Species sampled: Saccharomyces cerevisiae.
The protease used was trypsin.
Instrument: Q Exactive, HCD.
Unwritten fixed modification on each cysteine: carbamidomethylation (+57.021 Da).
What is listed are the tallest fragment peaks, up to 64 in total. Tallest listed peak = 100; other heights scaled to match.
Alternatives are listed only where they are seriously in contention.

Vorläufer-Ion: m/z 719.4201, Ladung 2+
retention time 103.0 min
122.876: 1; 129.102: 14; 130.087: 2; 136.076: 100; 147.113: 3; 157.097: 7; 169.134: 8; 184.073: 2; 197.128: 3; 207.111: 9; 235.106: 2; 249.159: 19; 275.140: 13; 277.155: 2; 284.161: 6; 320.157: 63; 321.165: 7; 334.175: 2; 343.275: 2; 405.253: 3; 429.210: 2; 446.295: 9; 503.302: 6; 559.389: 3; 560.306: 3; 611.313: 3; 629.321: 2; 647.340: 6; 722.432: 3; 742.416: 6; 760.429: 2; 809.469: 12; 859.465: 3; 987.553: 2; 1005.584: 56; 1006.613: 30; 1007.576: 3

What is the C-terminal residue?
Lysine, symbol K.

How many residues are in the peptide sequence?
A total of 13 residues.

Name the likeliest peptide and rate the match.
GVYIPVSYLSLVK
Estimated confidence: high

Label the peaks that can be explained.
129.102 = a(2)+; 130.087 = y(1)-NH3+; 136.076 = Imm-Y; 147.113 = y(1)+; 157.097 = b(2)+; 169.134 = int(PV-CO); 197.128 = int(PV); 249.159 = int(YI-CO); 277.155 = int(YI); 284.161 = int(PVS); 320.157 = b(3)+; 446.295 = y(4)+; 503.302 = y(9)++; 559.389 = y(5)+; 560.306 = int(PVSYL); 647.340 = int(PVSYLS); 722.432 = y(6)+; 809.469 = y(7)+; 1005.584 = y(9)+

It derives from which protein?
Lanosterol synthase ERG7 (ERG7, P38604), residues 237 to 249.